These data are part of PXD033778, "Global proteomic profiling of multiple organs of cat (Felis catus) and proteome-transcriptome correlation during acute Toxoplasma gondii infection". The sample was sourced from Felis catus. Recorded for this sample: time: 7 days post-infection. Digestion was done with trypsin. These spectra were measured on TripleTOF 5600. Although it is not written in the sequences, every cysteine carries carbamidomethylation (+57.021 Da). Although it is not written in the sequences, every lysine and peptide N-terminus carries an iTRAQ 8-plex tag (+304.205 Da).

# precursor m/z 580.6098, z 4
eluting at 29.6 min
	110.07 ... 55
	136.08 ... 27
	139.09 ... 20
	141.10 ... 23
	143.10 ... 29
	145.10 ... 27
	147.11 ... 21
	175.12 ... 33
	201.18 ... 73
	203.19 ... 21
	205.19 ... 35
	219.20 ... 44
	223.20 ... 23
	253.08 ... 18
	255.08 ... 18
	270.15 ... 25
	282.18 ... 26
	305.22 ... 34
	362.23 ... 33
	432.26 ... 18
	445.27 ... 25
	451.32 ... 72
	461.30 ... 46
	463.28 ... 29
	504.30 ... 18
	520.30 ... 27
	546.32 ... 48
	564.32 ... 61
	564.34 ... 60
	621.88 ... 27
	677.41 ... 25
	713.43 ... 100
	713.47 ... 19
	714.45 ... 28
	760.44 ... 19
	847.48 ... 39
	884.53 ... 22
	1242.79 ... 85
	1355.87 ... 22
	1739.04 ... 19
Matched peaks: 175.12: y1 +R, 432.26: y4 +VAS, 713.43: y7 +PAL, 1242.79: y9 +PK, 1355.87: y10 +L, 362.23: b1 +G, 463.28: b2 +T, 564.32: b3 +T, 677.41: b4 +I, 445.27: b2-H2O, 546.32: b3-H2O, 760.44: b5-H2O, 847.48: b6-H2O
Call: GTTITSVLPKPALVASR
Estimated probability: 99%
Lower-ranked matches: none close
Modified residues: only the fixed ones | Share of listed intensity explained: 38% | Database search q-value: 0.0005 | Organism: Felis catus | Order not shown by the fragments: T5-V7, P9-K10, P11-L13, V14-S16